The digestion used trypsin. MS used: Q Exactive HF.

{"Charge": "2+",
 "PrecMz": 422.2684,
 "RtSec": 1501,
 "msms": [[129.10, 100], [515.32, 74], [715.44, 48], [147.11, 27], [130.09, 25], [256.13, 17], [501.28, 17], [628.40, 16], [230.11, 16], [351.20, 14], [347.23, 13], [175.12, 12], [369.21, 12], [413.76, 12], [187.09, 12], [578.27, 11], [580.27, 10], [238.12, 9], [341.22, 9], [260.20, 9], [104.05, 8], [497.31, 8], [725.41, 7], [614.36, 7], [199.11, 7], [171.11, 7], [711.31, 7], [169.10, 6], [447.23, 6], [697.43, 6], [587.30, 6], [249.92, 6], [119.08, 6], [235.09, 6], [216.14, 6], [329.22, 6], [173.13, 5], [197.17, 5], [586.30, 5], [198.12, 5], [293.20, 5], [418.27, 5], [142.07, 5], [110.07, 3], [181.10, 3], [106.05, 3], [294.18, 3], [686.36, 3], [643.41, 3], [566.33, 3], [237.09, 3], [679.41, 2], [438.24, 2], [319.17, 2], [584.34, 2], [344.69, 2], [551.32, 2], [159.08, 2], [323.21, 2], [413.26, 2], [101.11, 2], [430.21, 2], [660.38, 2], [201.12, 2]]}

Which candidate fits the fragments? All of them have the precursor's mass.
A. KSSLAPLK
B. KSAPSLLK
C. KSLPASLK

C.

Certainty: 99%
Fragment annotation: 147.11 -> y1, 260.20 -> y2, 347.23 -> y3, 418.27 -> y4, 515.32 -> y5, 628.40 -> y6, 715.44 -> y7, 216.14 -> b2, 329.22 -> b3, 497.31 -> b5, 584.34 -> b6, 697.43 -> b7, 129.10 -> y1-H2O, 130.09 -> y1-NH3, 201.12 -> y4-NH3^2, 198.12 -> b2-H2O, 199.11 -> b2-NH3, 566.33 -> b6-H2O, 679.41 -> b7-H2O, 101.11 -> a1, 413.26 -> parent-H2O^2, 413.76 -> parent-NH3^2, 159.08 -> internal AS, 169.10 -> internal PA, 238.12 -> internal PAS-H2O, 256.13 -> internal PAS, 369.21 -> internal SLPA